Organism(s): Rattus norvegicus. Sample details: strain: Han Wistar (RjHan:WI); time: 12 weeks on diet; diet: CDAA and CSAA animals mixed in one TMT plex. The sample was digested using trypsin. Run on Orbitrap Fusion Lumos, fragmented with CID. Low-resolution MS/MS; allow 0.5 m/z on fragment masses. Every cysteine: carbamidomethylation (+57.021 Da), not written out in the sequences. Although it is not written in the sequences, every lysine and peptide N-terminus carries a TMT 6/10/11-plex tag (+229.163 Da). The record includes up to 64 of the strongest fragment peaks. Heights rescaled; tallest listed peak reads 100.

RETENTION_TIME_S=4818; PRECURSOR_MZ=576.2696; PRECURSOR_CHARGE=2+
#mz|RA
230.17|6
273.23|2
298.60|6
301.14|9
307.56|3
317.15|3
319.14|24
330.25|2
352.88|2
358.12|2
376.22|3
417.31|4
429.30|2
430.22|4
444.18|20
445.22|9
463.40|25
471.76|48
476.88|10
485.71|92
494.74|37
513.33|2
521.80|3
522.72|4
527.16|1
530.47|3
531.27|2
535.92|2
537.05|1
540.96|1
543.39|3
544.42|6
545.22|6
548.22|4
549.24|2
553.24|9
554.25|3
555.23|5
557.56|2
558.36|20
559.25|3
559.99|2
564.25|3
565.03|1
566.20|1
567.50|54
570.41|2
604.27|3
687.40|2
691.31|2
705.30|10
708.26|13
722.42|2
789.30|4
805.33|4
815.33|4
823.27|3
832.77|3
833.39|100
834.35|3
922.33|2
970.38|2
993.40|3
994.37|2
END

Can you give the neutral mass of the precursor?
With 1.00728 as the proton mass, (m/z − 1.00728) × 2 = 1150.525 Da.

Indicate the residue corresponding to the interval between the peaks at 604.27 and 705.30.
Between the peaks lies a gap of 101.03, matching threonine (T), for which the residue mass is 101.05.

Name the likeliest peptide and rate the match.
VDCTQHY
Estimated confidence: 99%

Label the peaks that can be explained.
319.14 -> y2, 548.22 -> y4, 708.26 -> y5, 823.27 -> y6, 444.18 -> b2, 604.27 -> b3, 705.30 -> b4, 833.39 -> b5, 485.71 -> b6^2+, 430.22 -> y3-NH3, 691.31 -> y5-NH3, 815.33 -> b5-H2O, 476.88 -> b6-H2O^2+, 301.14 -> y2-H2O or a1, 567.50 -> parent-H2O^2+, 834.35 -> b5 13C

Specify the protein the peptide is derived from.
protein disulfide-isomerase (Txndc5, A0ABK0M279), residues 246 to 252.

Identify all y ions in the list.
y2, y4, y5 and y6.

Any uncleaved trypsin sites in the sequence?
The peptide contains none.